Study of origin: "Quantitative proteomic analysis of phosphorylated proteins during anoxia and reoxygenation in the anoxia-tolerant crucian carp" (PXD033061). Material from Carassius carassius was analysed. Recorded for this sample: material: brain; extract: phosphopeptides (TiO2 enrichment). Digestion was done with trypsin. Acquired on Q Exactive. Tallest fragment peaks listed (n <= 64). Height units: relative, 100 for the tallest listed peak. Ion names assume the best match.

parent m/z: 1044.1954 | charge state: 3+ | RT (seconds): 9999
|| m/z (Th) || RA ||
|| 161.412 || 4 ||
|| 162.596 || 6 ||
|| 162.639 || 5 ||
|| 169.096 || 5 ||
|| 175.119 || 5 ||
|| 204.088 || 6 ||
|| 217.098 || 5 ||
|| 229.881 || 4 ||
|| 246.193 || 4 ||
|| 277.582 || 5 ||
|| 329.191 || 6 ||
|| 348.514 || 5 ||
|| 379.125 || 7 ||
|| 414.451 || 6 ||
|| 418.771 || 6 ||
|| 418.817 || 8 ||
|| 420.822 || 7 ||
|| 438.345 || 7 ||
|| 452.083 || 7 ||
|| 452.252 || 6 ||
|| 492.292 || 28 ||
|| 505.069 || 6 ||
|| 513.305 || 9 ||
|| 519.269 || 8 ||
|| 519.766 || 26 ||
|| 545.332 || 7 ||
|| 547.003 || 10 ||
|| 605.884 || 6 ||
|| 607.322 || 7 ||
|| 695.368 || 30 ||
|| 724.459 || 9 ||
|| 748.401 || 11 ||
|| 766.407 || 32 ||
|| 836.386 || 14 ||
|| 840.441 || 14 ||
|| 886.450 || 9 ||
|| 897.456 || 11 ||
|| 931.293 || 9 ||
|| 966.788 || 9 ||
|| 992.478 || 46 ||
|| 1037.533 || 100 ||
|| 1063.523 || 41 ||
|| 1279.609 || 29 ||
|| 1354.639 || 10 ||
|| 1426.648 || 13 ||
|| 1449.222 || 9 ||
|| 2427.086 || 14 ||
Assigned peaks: 175.119 y1 +R | 492.292 y4 +GFL | 607.322 y5 +D | 836.386 y7 +ND | 992.478 y9 +GV | 1063.523 y10 +A | 1279.609 y12 +SE | 1426.648 y13 +F | 452.252 b5 | 695.368 b8 +TAA | 766.407 b9 +A | 748.401 b9-H2O | 169.096 AP internal
Peptide call: TGPPVTAAAPSAGSLLVDVFSEAGVNDDGFLR, 0.90
Modifications: none
Elemental formula: C138H216N36O47
Monoisotopic mass: 3129.5619 Da
Precursor error: +0.8 ppm
Bonds covered: 11 of 31
Protein: AP-2 complex subunit alpha (LOC113045745, A0A6P6JQL5)
Position in protein: 671-702
Stretches of unproven order: T1-V5, T6-A8, P10-V19, S21-E22, G24-V25, N26-D27, G29-L31